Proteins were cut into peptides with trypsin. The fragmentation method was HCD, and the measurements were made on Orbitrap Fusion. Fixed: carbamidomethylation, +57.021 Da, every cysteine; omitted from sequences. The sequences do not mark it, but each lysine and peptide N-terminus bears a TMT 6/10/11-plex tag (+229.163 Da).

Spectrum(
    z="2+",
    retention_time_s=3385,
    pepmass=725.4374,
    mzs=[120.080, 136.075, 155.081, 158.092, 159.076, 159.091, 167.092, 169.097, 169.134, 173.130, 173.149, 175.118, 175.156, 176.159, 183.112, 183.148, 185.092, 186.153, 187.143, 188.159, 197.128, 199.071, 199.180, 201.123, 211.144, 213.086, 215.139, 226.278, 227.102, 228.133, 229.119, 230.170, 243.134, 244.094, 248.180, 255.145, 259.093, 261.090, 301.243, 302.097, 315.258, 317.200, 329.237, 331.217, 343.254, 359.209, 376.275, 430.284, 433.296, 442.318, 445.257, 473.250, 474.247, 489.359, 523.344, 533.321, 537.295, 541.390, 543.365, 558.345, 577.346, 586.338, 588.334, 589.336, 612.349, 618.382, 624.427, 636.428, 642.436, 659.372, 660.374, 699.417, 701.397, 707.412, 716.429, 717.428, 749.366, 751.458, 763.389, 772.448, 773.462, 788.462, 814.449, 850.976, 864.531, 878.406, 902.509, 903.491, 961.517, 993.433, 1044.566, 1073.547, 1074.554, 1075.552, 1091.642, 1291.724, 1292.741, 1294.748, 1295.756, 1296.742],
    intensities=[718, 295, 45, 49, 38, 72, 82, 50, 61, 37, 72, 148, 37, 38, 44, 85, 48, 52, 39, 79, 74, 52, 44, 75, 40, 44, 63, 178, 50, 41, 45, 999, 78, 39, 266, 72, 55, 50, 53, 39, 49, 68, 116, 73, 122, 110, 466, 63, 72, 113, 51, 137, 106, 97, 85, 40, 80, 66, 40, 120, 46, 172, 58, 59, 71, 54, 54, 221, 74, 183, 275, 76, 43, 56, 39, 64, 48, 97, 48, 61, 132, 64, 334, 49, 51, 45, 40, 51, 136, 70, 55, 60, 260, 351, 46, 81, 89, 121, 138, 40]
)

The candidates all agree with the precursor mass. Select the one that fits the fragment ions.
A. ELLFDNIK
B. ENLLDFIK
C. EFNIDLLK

Choose B, ENLLDFIK.

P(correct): 0.99
Interpreted peaks:
- imm(F), 120.080
- tag ion, 230.170
- a1, 331.217
- b1, 359.209
- y1, 376.275
- a2, 445.257
- b2, 473.250
- y2, 489.359
- a3, 558.345
- b3, 586.338
- y3, 636.428
- b4, 699.417
- precursor-H2O++, 716.429
- y4, 751.458
- b5, 814.449
- y5, 864.531
- b6, 961.517